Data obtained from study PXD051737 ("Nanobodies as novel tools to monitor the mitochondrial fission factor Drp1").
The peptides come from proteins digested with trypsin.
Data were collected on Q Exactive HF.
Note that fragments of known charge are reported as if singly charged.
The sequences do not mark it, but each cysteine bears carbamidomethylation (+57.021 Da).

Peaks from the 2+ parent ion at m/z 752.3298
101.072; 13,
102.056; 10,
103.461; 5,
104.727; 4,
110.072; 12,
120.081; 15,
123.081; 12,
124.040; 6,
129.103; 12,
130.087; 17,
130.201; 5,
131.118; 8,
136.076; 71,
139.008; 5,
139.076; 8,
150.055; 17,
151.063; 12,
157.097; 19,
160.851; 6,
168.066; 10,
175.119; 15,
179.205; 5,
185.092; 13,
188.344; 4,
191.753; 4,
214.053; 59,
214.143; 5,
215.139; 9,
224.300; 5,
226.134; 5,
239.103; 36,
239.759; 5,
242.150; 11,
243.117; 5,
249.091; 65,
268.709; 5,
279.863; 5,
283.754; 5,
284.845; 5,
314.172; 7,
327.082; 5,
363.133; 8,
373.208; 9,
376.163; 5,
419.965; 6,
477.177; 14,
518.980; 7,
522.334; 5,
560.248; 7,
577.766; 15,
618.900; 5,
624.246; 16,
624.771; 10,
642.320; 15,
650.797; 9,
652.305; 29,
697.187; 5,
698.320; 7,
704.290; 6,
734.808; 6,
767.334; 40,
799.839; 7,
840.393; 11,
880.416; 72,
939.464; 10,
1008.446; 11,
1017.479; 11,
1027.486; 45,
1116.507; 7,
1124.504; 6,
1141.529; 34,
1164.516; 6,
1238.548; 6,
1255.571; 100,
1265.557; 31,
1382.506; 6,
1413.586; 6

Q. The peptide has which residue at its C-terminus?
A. Glycine (G).

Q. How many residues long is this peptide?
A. A total of 12 residues.

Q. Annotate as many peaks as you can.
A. 239.103 [y2]; 652.305 [y5]; 767.334 [y6]; 880.416 [y7]; 1027.486 [y8]; 1141.529 [y9]; 1255.571 [y10]; 249.091 [b2]; 363.133 [b3]; 477.177 [b4]; 624.246 [b5]; 1265.557 [b10]; 1124.504 [y9-NH3]; 1238.548 [y10-NH3]; 185.092 [b2-CH4SO]; 560.248 [b9-H2O^2]; 624.771 [b10-NH3^2]; 376.163 [internal NNF]; 101.072 [Q immonium]; 102.056 [E immonium]; 120.081 [F immonium]; 136.076 [Y immonium]

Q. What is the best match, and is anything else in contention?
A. TM(+15.99)NNFLDREQYG - high

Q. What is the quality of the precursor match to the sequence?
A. The expected m/z is 752.3303, making the error -0.6 ppm.